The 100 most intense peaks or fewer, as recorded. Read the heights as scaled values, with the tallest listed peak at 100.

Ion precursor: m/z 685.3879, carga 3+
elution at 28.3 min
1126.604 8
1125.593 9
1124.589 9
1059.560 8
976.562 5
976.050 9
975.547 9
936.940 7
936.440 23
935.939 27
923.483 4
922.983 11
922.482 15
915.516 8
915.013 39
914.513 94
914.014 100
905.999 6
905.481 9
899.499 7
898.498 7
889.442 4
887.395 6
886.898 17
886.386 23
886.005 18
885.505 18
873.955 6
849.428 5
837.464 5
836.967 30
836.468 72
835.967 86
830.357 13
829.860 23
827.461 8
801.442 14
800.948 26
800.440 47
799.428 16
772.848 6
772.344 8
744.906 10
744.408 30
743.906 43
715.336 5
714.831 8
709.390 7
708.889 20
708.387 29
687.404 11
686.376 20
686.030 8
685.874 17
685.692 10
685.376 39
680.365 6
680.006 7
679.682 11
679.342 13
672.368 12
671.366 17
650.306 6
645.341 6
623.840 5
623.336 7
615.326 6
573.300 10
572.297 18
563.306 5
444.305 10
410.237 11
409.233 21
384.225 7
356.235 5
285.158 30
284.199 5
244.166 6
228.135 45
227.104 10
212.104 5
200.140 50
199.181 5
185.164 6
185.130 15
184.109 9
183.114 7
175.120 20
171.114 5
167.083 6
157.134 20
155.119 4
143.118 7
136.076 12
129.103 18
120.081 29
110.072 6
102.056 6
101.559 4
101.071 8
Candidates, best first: {"NLGVALAGLGEKAEATDIRR": "very strong, 99%"}
PTMs: none; Elemental formula: C87H152N28O29; Monoisotopic mass: 2053.1280 Da; Explained intensity: 57%; Bond coverage: 9 of 19; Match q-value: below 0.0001; Protein: Glycosyl transferase, group 2 family protein (DVU_3013, Q726U3); Residues: 163-182; Organism: Nitratidesulfovibrio vulgaris; Neutral mass: 2053.142 Da
Peak assignments: 914.014 = y18++, 914.513 = y18++ iso1, 835.967 = y16++, 836.468 = y16++ iso1, 200.140 = a2, 800.440 = y15++, 228.135 = b2, 743.906 = y14++, 915.013 = y18++ iso2, 285.158 = b3, 836.967 = y16++ iso2, 744.408 = y14++ iso1, 708.387 = y13++, 800.948 = y15++ iso1, 175.120 = y1, 708.889 = y13++ iso1, 157.134 = int. AL-CO, 886.005 = y17++ iso1, 885.505 = y17++, 671.366 = y12-NH3++, 185.130 = int. AL, 444.305 = y3, 744.906 = y14++ iso2, 915.516 = y18++ iso3, 827.461 = y16-NH3++, 709.390 = y13++ iso2, 623.336 = y11++, 143.118 = int. LG-CO, 384.225 = b4, 102.056 = immonium E, 284.199 = int. VAL, 837.464 = y16++ iso3, 171.114 = int. LG, 623.840 = y11++ iso1
Likely also present: QMFNMM[Oxidation]EPEVQVYPHR [z=3] - 409.233 = y3, 572.297 = y4, 799.428 = y6, 898.498 = y7, 1124.589 = y9

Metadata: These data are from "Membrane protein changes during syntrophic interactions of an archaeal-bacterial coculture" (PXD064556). Species listed for the study: Nitratidesulfovibrio vulgaris str. Hildenborough and Methanococcus maripaludis S2. Conditions of this sample: material: whole cells; medium: CCMA medium, anaerobic, 37 °C; time: stationary phase. Cleavage enzyme: trypsin. The fragmentation method was HCD, and the measurements were made on Orbitrap Exploris 480.